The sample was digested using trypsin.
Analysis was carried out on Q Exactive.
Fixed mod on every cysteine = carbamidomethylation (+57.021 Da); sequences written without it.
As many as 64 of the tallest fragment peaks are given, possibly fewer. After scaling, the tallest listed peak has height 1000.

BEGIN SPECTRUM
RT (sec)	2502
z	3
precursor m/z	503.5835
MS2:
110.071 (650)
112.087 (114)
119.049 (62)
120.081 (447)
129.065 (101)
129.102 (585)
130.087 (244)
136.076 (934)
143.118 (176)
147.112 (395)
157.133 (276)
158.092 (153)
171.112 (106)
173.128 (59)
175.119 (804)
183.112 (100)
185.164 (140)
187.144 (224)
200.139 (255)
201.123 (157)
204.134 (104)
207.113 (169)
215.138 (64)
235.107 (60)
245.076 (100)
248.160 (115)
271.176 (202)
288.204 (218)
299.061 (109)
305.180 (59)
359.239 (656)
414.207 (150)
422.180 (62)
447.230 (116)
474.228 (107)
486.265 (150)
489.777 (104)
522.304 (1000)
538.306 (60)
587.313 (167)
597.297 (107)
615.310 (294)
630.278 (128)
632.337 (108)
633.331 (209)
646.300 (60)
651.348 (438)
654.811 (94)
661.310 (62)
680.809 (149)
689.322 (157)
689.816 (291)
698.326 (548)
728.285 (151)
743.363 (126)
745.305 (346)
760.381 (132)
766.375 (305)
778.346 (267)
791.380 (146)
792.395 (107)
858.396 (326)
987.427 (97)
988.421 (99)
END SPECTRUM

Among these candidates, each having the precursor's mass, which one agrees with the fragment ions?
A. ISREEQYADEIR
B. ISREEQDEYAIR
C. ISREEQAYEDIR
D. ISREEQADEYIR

Which one? B, ISREEQDEYAIR. How many b and y ions match? 9 for A, 14 for B, 9 for C and 9 for D.

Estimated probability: 99%
Matched peaks: 175.119 is y1 +R; 288.204 is y2 +I; 359.239 is y3 +A; 522.304 is y4 +Y; 651.348 is y5 +E; 766.375 is y6 +D; 654.811 is y10++; 698.326 is y11++ +S; 201.123 is b2 +IS; 486.265 is b4 +RE; 615.310 is b5 +E; 743.363 is b6 +Q; 858.396 is b7 +D; 987.427 is b8 +E; 158.092 is y1-NH3; 271.176 is y2-NH3; 633.331 is y5-H2O; 646.300 is y10-NH3++; 689.322 is y11-H2O++; 689.816 is y11-NH3++; 183.112 is b2-H2O; 597.297 is b5-H2O; 173.128 is a2; 587.313 is a5; 207.113 is internal YA-CO; 235.107 is internal YA; 245.076 is internal DE; 112.087 is imm. R-NH3; 136.076 is imm. Y